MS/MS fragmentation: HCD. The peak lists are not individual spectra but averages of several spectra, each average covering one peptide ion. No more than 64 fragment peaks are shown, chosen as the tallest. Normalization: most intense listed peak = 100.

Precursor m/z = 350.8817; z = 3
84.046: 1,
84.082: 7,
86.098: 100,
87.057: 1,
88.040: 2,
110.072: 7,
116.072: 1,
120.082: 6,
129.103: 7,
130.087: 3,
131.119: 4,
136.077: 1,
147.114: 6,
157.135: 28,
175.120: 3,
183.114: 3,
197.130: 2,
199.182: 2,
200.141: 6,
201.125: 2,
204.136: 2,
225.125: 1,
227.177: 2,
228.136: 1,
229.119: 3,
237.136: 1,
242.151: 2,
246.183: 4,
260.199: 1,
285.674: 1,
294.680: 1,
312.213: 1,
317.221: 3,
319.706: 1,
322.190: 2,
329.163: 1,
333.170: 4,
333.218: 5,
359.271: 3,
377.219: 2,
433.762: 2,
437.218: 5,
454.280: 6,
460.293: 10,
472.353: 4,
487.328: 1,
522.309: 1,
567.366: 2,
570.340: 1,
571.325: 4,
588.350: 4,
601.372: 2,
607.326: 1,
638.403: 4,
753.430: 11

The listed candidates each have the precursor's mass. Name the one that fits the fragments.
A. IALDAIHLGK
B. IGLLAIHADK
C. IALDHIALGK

Choice A, IALDAIHLGK. b and y ions matched in the spectrum: 10 for A, 2 for B and 8 for C.

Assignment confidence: 0.99
Peak annotations: imm(K-NH3) 84.082, imm(L/I) 86.098, imm(D) 88.040, imm(H) 110.072, y1-H2O 129.103, y1-NH3 130.087, y1 147.114, a2 157.135, int(LD-CO) 201.125, y2 204.136, int(LD) 229.119, y3 317.221, y6 2+ 319.706, int(AIH) 322.190, y7 2+ 377.219, y8 2+ 433.762, int(DAIH) 437.218, y4 454.280, y5 567.366, y6 638.403, y7 753.430